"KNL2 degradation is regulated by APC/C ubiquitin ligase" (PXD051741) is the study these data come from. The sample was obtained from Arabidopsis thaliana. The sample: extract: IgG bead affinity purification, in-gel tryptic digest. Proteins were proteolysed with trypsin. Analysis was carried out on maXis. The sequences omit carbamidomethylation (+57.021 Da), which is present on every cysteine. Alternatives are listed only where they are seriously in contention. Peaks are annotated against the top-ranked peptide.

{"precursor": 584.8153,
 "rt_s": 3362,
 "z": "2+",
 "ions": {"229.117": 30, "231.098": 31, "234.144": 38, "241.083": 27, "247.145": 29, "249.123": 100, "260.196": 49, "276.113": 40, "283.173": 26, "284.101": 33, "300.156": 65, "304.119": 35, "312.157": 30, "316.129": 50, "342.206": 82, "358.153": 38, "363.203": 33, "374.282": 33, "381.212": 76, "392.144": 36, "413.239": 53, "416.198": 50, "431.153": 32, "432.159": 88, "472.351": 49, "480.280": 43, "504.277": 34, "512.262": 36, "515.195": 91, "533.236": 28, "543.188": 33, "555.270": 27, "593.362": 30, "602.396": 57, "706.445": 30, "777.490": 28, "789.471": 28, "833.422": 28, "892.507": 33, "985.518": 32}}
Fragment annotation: y2 234.144; a2 249.123; int. DAL 300.156; y3-H2O 363.203; y3 381.212; b3 392.144; int. DALL 413.239; y4 480.280; y5 593.362; y6 706.445; y7 777.490; y8 892.507
Best candidate: FEDALLVFSK (0.99)
Calculated mass: 1167.6176 Da; Precursor error: -1.3 ppm; Matched intensity: 33%; Cleavages seen: 7 of 9; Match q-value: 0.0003; Order not shown by the fragments: F1-E2, S9-K10